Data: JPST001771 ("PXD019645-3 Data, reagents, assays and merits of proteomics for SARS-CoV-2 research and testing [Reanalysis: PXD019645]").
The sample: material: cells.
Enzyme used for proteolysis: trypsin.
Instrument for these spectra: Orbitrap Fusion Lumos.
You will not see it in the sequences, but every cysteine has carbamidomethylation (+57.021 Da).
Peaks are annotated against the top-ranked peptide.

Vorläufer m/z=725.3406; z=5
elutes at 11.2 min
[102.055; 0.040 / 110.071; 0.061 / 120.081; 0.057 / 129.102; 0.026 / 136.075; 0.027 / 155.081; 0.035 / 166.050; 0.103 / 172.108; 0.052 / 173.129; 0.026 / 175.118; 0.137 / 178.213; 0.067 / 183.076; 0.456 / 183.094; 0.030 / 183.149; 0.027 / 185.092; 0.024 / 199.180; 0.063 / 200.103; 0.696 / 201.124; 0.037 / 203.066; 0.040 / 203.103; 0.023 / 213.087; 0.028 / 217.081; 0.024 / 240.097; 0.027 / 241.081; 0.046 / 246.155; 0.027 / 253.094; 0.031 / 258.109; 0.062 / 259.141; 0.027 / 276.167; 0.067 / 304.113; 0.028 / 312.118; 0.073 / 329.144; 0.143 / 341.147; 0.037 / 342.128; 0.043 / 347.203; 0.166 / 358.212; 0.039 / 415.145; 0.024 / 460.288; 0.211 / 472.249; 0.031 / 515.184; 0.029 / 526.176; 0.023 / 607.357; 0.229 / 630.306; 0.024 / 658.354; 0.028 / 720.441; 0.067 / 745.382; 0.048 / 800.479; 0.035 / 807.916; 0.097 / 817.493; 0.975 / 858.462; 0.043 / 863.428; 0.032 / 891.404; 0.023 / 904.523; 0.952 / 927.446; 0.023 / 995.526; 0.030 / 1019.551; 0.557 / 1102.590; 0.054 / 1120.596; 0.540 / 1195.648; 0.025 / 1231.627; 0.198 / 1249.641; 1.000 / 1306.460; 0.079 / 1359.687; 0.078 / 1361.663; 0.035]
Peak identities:
| m/z | ion |
|---|---|
| 175.118 | y1 |
| 807.916 | y15 2+ |
| 199.180 | a2 |
| 110.071 | imm. H |
| 120.081 | imm. F |
| 745.382 | y7 |
| 858.462 | y8 |
| 102.055 | imm. E |
| 863.428 | y16-NH3 2+ |
| 472.249 | y4 |
| 995.526 | y9 |
| 658.354 | y6 |
| 246.155 | y2 |
| 1195.648 | y11 |
| 927.446 | b8 |
Putative peptide: LLSVHDFDFEGDSDDSTQPQGHSLHLSSVPEAR (90%)
Modifications: none
Chemical formula: C155H232N44O57
Intensity explained: 9%
Observed mass: 3621.667 Da